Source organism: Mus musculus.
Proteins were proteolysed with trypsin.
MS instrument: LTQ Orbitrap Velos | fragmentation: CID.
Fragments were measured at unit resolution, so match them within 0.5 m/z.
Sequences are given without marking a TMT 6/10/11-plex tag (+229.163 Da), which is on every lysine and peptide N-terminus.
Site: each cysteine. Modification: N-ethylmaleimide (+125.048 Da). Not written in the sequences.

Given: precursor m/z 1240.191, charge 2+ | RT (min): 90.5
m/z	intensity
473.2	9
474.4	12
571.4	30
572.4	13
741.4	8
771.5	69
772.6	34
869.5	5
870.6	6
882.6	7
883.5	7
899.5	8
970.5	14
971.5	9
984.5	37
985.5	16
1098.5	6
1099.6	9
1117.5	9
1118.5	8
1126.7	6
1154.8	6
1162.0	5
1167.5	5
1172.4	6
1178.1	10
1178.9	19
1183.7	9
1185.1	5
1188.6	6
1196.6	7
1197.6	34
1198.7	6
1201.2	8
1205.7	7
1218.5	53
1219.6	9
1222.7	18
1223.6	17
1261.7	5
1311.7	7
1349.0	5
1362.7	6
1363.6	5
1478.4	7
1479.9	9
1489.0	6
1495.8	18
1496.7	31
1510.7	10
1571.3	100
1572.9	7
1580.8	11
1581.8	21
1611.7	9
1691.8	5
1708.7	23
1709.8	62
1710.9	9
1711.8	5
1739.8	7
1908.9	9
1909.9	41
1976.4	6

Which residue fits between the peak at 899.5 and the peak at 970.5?
Spacing 71.0 -> alanine (A), residue mass 71.0.

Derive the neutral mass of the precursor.
2478.367 Da, i.e. (m/z − 1.00728) × 2.

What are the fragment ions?
571.4  b3
572.4  b3 isotope
741.4  b5
771.5  y5
772.6  y5 isotope
869.5  b6
882.6  y6-NH3
899.5  y6
970.5  y7
971.5  y7 isotope
984.5  b7
985.5  b7 isotope
1098.5  b8
1099.6  y8-H2O
1117.5  y8
1118.5  y8 isotope
1218.5  y9
1219.6  y9 isotope
1261.7  b9
1362.7  b10
1363.6  b10 isotope
1495.8  y11
1580.8  b12
1691.8  b13-NH3
1708.7  b13
1908.9  y15

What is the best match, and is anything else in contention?
  LLDGIQDNYTFAQPGIQK - 0.99

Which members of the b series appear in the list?
b3, b5, b6, b7, b8, b9, b10, b12 and b13.

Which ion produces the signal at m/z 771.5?
The ion y5 accounts for m/z 771.5: the last 5 residues (PGIQK), charge 1+.

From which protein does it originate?
TBC1 domain family, member 22B (Tbc1d22b, Q80VE5), residues 358 to 375.

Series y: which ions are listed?
y5, y6, y7, y8, y9, y11 and y15.